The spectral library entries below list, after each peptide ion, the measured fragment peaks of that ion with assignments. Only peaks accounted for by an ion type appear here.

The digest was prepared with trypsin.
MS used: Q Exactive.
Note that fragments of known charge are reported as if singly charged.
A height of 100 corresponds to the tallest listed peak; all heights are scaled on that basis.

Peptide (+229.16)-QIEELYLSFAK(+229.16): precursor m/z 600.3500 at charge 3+
120.081 41 imm(F)
136.076 78 imm(Y)
230.170 60 intact tag
330.234 3 a1
358.229 18 b1
376.276 48 y1
443.318 4 a2
447.313 56 y2
471.313 16 b2
572.361 3 a3
594.382 23 y3
663.402 3 y4-H2O
681.414 34 y4
701.404 11 a4
729.399 100 b4
794.497 8 y5
814.487 10 a5
842.482 63 b5
977.552 4 a6
1005.545 15 b6
1187.650 4 b8-H2O
How sure: 0.99